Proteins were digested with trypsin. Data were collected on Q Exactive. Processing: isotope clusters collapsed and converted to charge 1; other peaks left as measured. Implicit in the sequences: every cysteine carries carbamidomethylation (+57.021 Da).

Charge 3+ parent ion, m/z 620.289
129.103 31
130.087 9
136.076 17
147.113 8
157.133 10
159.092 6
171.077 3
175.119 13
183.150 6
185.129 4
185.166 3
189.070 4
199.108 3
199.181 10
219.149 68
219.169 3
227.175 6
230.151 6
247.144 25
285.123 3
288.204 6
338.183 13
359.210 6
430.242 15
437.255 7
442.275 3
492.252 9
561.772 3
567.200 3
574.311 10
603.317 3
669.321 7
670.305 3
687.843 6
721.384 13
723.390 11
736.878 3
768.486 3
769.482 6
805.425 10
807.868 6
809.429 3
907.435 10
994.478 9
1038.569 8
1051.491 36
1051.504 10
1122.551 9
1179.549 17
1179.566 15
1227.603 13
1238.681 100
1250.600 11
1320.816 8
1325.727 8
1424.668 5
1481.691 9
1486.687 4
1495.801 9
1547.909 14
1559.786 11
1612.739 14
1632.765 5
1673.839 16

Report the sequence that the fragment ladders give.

Given a precursor m/z of 620.289 and a charge of 3+, the neutral mass equals 1857.845 Da.

y-ion ladder, read starting at the C-terminus, from H2O plus a proton (19.018):
y1 175.119: +156.101 = R
y2 338.183: +163.064 = Y
y3 437.255: +99.072 = V
y4 574.311: +137.056 = H
y5 721.384: +147.073 = F
y7 907.435: +186.051 = a gap that may be A + D, or E + G (this step gives no order)
y8 994.478: +87.043 = S
y9 1051.491: +57.013 = G
y? 1179.549: +128.058 = a gap that may be Q, or A + G (this step gives no order)
y? 1250.600: +71.051 = A
y? 1424.668: +174.068 = possibly S + S
y? 1481.691: +57.023 = G
y? 1612.739: +131.048 = M
Last y ion to whole peptide (MH+): 246.11 = a gap that may be M(+15.99) + V (this step gives no order)

Combined: [246.11]MG[174.068]A[128.058]GS[186.051]FHVYR. These steps give only the mass of each gap.

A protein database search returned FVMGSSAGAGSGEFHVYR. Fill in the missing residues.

246.11 = FV (calculated 246.137)
174.068 = SS (calculated 174.064)
128.058 = GA (calculated 128.059)
186.051 = GE (calculated 186.064)
The whole peptide comes to 1857.847 Da, against 1857.845 measured.

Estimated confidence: very high, 99%
Peak identities: 219.149 a2; 1051.491 y9; 247.144 b2; 1179.549 y11; 136.076 immonium Y; 1612.739 y16; 721.384 y5; 175.119 y1; 338.183 y2; 1250.600 y12; 907.435 y7; 574.311 y4; 994.478 y8; 1122.551 y10; 1481.691 y15; 437.255 y3; 669.321 y13²⁺; 1424.668 y14; 189.070 MG internal; 561.772 y10²⁺